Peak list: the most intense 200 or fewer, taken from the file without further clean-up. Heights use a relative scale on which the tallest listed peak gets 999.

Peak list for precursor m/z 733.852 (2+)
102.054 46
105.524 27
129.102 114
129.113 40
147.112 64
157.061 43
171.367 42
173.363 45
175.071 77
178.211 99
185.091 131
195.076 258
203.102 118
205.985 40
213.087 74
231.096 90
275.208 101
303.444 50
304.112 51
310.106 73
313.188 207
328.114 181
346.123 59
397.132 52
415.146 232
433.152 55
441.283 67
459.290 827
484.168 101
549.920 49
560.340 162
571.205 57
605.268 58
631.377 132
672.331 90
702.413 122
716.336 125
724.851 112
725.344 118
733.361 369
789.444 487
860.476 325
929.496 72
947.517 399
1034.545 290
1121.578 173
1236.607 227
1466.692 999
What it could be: {"ETDSSSASAATPSKK": "almost certain, 99%"}
Modified residues: none | Chemical formula: C58H99N17O27 | Explained intensity: 80% | Cleavages seen: 12 of 14 | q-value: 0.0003 | Neutral mass: 1465.689 Da | Order not fixed by the main ion series: E1-T2, P12-S13
Fragment annotation: 102.054 (a1); 129.102 (y1-H2O); 147.112 (y1); 157.061 (SS-H2O internal); 175.071 (SS internal); 185.091 (PS internal); 203.102 (a2); 213.087 (b2-H2O); 231.096 (b2); 275.208 (y2); 304.112 (TDS internal); 313.188 (PSK internal); 328.114 (b3-H2O); 346.123 (b3); 415.146 (b4-H2O); 433.152 (b4); 441.283 (y4-H2O); 459.290 (y4); 560.340 (y5); 631.377 (y6); 702.413 (y7); 724.851 (parent-H2O++); 725.344 (parent-NH3++); 789.444 (y8); 860.476 (y9); 929.496 (y10-H2O); 947.517 (y10); 1034.545 (y11); 1121.578 (y12); 1236.607 (y13); 1466.692 (parent)

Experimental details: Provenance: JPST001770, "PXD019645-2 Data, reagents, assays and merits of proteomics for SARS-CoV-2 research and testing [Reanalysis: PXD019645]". Digestion of the proteins employed trypsin. Measured on Orbitrap Fusion Lumos.